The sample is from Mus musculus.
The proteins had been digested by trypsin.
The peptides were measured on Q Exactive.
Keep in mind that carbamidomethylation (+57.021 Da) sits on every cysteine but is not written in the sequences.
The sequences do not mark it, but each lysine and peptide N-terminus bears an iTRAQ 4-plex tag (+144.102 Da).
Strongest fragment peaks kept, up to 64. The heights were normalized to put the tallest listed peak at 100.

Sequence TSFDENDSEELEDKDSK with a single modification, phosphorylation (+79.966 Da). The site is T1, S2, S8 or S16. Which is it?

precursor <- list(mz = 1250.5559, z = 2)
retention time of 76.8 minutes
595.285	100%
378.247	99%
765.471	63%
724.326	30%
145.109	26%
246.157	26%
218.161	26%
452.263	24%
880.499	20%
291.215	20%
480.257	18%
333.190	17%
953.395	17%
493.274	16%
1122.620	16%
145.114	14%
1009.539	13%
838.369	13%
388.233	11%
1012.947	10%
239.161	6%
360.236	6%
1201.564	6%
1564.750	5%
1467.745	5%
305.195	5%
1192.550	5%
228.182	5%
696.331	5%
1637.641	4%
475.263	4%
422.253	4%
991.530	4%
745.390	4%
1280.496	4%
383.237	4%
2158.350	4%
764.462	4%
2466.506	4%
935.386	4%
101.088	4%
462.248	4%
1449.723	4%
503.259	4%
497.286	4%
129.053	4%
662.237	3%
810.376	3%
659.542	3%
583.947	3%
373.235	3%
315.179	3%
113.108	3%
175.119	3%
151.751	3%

The peptide is TSFDENDS(+79.97)EELEDKDSK; the site is S8. The site that agrees with b3 at 480.257, b4 at 595.285 and b5 at 724.326 is S8 and not S2. Putting the modification on S8 matches b1 at 246.157, b4 at 595.285 and b5 at 724.326; putting it on T1 does not. The evidence from y2 at 378.247, y4 at 765.471 and y5 at 880.499 fits S8 and not S16.

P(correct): 99%
Explained peaks:
595.285,b4
378.247,y2
765.471,y4
724.326,b5
145.109,intact tag
246.157,b1
218.161,a1
452.263,a3
880.499,y5
291.215,y1
480.257,b3
333.190,b2
953.395,b7
493.274,y3
1122.620,y7
1009.539,y6
838.369,b6
388.233,internal DK
1012.947,b15-H3PO4 2+
360.236,y2-H2O
1201.564,prec-H3PO4 2+
1564.750,y11-H3PO4
305.195,a2
696.331,a5
475.263,y3-H2O
991.530,y6-H2O
1280.496,b10-H3PO4
935.386,b7-H2O
462.248,b3-H2O
1449.723,y10-H3PO4
503.259,internal DKD
810.376,a6
315.179,b2-H2O